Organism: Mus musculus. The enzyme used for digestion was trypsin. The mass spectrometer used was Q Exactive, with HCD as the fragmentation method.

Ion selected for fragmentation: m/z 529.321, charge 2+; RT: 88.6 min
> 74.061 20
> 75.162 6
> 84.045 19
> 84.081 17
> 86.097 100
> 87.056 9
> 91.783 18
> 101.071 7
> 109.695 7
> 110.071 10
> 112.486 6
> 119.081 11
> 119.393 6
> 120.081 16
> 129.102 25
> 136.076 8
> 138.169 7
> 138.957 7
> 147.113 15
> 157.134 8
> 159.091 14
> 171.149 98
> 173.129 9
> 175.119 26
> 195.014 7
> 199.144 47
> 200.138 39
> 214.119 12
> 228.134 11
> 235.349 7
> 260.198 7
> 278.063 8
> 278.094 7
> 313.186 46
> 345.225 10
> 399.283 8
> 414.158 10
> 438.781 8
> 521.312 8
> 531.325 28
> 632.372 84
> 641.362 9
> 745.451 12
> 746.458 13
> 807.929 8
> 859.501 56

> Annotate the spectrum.
y1 at 175.119; y3 at 345.225; y5 at 531.325; y6 at 632.372; y7 at 745.451; y8 at 859.501; b2 at 199.144; b3 at 313.186; a2 at 171.149; internal NI-CO at 200.138; internal VN at 214.119; internal NI at 228.134; Imm-T at 74.061; Imm-L/I at 86.097; Imm-N at 87.056

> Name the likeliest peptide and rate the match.
  VVNITSVLGR: high, 99%

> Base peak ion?
m/z: 86.097 | Ion: Imm-L/I | Description: the immonium ion of leucine or isoleucine

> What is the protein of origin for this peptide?
Retinol dehydrogenase 5 (Rdh5, O55240), residues 158 to 167.

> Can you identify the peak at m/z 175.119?
m/z 175.119 = y1; the last residue (R), charge 1+.

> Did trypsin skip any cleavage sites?
No, none.